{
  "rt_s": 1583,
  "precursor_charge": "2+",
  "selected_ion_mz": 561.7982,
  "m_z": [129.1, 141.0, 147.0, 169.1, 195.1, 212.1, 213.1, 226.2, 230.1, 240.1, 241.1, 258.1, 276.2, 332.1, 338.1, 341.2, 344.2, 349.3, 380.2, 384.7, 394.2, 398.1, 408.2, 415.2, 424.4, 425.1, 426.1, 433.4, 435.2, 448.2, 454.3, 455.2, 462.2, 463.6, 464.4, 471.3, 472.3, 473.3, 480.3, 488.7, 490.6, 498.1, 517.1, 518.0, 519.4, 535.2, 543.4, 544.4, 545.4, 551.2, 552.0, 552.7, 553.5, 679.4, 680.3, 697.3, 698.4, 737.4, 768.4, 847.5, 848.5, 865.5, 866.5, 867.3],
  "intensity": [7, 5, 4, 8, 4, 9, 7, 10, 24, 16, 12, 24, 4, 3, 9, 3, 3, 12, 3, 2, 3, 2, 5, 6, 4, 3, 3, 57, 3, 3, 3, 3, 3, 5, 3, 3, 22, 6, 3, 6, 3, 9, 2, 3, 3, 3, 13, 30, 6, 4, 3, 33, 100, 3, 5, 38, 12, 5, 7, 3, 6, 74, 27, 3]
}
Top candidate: QEPAPKPNNK
Conf.: almost certain, 99%
Close rivals: n/a
Molecular formula: C48H79N15O16 | Bond coverage: 6 of 9 | Protein: Cleavage and polyadenylation specificity factor subunit 7 (Cpsf7, Q8BTV2) | Taxon: Mus musculus
Matched peaks: y8 = 865.5, y8^2+ = 433.4, y6 = 697.3, prec-H2O^2+ = 552.7, y8 isotope = 866.5, b2 = 258.1, a2 = 230.1, y4 = 472.3, b2-H2O = 240.1, y6 isotope = 698.4, y6^2+ = 349.3, y9^2+ = 498.1, b3-NH3 = 338.1, y7 = 768.4, y1-H2O = 129.1, y4 isotope = 473.3, y8-NH3 = 848.5, y6-NH3 = 680.3, b4-H2O = 408.2, y1 = 147.0, y8-H2O = 847.5, y6-H2O = 679.4, y4-NH3 = 455.2, y4-H2O = 454.3, y7^2+ = 384.7, a4 = 398.1

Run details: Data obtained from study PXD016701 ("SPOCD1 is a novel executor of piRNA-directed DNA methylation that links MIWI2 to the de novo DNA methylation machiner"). The origin of the sample is Mus musculus. Experimental condition: material: foetal testis; time: embryonic day 16.5; genotype: wild type; treatment: benzonase; extract: anti-HA immunoprecipitation. The sample was digested using trypsin. Mass spectrometer Orbitrap Fusion Lumos, fragmentation HCD. Fragment masses are of low resolution, good to about 0.5 m/z.